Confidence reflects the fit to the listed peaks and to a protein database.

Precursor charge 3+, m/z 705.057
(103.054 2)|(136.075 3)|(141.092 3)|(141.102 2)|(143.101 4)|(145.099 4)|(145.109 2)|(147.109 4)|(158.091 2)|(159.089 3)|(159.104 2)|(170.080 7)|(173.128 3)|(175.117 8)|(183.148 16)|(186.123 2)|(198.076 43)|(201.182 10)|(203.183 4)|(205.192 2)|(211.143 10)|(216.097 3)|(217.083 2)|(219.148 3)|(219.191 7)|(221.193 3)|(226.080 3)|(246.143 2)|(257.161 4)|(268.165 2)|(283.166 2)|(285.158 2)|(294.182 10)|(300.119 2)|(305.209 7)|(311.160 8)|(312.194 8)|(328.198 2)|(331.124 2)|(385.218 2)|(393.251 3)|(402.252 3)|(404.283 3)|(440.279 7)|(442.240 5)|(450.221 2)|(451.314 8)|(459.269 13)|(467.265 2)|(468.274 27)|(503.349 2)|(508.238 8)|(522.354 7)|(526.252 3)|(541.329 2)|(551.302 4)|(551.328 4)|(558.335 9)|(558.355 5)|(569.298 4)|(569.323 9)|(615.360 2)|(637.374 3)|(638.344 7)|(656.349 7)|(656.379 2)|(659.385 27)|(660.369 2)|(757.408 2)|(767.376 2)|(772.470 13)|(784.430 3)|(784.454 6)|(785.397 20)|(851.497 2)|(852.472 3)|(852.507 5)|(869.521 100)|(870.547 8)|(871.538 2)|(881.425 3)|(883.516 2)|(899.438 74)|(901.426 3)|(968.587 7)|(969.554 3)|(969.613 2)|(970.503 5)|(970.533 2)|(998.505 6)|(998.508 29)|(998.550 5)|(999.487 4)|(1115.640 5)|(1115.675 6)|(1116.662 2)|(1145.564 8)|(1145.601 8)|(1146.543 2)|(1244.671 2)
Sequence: [iTRAQ8plex]-YTSENVFVPLTVGGGIR
Confidence in the match: 99%
PTMs: an iTRAQ 8-plex tag on the N-terminus
Formula: C89[13C]7H153N24[15N]O28
Theoretical neutral mass: 2112.1522 Da
Backbone bonds with an ion: 14 of 16
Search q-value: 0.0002
Residues the ladder does not order: G14-I16
Fragment assignments: 869.521 (y9), 899.438 (b5), 998.508 (b6), 468.274 (b1), 659.385 (y7), 785.397 (b4), 183.148 (internal PL-CO), 772.470 (y8), 459.269 (y5), 211.143 (internal PL), 294.182 (internal PLT-H2O), 569.323 (b2), 558.335 (y6), 312.194 (internal PLT), 175.117 (y1), 1145.564 (b7), 968.587 (y10), 638.344 (b3-H2O), 656.349 (b3), 440.279 (a1), 1115.640 (y11), 442.240 (y5-NH3), 852.507 (y9-NH3), 551.302 (b2-H2O), 881.425 (b5-H2O), 402.252 (y4), 136.075 (immonium Y), 285.158 (internal GGGI), 385.218 (y4-NH3), 767.376 (b4-H2O), 158.091 (y1-NH3), 217.083 (internal SE), 328.198 (y3-NH3), 656.379 (y13-NH3^2), 851.497 (y9-H2O), 1244.671 (b8), 541.329 (a2), 331.124 (internal SEN)

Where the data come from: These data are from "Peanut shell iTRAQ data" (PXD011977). Taxonomy: Arachis hypogaea. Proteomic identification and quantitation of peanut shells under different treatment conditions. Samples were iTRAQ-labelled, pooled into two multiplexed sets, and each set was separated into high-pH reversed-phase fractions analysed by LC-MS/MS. Recorded for this sample: run type: fraction series; material: shell; extract: high-pH reversed-phase peptide fraction; itraq channels: mixed treatment conditions. Proteins were subjected to digestion with trypsin. The mass spectrometer was TripleTOF 5600.